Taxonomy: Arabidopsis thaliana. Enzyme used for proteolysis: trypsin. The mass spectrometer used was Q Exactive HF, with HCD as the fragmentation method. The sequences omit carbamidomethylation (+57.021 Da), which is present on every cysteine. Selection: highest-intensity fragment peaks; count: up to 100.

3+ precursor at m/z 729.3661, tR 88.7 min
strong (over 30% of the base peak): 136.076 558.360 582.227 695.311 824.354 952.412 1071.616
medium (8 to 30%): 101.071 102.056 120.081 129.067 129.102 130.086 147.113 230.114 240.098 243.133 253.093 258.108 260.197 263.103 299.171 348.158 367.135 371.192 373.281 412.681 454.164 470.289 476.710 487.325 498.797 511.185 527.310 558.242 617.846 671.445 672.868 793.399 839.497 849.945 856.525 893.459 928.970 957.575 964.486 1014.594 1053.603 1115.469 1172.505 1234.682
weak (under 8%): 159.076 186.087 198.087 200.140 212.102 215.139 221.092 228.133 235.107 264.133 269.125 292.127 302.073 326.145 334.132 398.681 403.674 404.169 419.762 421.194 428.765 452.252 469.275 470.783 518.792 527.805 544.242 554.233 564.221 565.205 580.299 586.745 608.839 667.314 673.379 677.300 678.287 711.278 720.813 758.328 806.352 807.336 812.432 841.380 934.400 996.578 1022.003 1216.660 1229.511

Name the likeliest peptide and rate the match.
DHNSGALEQYGGTQGLANLLK - 0.99

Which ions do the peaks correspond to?
- 101.071: immonium Q
- 102.056: immonium E
- 129.067: GA internal
- 129.102: y1-H2O+
- 130.086: y1-NH3+
- 136.076: immonium Y
- 147.113: y1+
- 159.076: GT internal
- 186.087: QG internal
- 200.140: NL-CO internal
- 212.102: TQ-H2O internal
- 215.139: LE-CO internal
- 221.092: YG internal
- 228.133: NL internal
- 230.114: TQ internal
- 240.098: EQ-H2O internal
- 243.133: LE internal
- 253.093: b2+
- 258.108: EQ internal
- 260.197: y2+
- 264.133: QY-CO internal
- 292.127: QY internal
- 299.171: QGL internal
- 348.158: b7++
- 367.135: b3+
- 371.192: LEQ internal
- 373.281: y3+
- 403.674: b8-H2O++
- 404.169: b8-NH3++
- 412.681: b8++
- 428.765: y8++
- 454.164: b4+
- 476.710: b9++
- 487.325: y4+
- 498.797: y10-H2O++
- 511.185: b5+
- 527.310: y11-H2O++
- 554.233: a6+
- 558.242: b10++
- 558.360: y5+
- 564.221: b6-H2O+
- 565.205: b6-NH3+
- 582.227: b6+
- 608.839: y12-H2O++
- 617.846: y12++
- 667.314: a7+
- 671.445: y6+
- 672.868: y13-H2O++
- 677.300: b7-H2O+
- 678.287: b7-NH3+
- 695.311: b7+
- 720.813: b14-H2O++
- 758.328: b15++
- 824.354: b8+
- 839.497: y8-NH3+
- 841.380: b17-H2O++
- 856.525: y8+
- 934.400: b9-H2O+
- 952.412: b9+
- 957.575: y9+
- 996.578: y10-H2O+
- 1014.594: y10+
- 1053.603: y11-H2O+
- 1071.616: y11+
- 1115.469: b10+
- 1172.505: b11+
- 1216.660: y12-H2O+
- 1229.511: b12+
- 1234.682: y12+